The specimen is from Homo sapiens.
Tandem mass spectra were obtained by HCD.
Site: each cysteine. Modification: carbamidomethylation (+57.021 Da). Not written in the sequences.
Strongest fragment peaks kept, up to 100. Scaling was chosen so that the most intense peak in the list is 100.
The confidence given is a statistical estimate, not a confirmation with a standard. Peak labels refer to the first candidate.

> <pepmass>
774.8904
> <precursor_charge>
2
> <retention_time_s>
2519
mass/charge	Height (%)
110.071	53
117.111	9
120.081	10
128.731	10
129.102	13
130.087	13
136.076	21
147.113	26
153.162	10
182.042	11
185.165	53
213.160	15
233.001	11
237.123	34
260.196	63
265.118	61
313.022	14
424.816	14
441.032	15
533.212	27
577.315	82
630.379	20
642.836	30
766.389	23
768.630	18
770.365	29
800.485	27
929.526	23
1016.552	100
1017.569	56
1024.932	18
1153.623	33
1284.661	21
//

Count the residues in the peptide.
14 residues.

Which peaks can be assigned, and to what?
y1 = 147.113, y2 = 260.196, y6 = 630.379, y8 = 800.485, y9 = 929.526, y10 = 1016.552, y11 = 1153.623, y11++ = 577.315, y12 = 1284.661, y12++ = 642.836, b2 = 265.118, b4 = 533.212, y1-H2O = 129.102, y1-NH3 = 130.087, a2 = 237.123, precursor-NH3++ = 766.389, Imm-H = 110.071, Imm-Y = 136.076

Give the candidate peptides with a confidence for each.
TYMHSEGILAGELK, 0.99

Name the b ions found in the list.
b2 and b4.

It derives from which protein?
Glutamine--fructose-6-phosphate aminotransferase [isomerizing] 1 (GFPT1, Q06210), residues 581 to 594 (not unique: other genes encoding it, 1).

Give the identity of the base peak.
The signal at m/z 1016.552 corresponds to y10, namely the last 10 residues (SEGILAGELK), charge 1+.

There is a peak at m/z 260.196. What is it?
At m/z 260.196 the ion is y2, which denotes the last 2 residues (LK), charge 1+.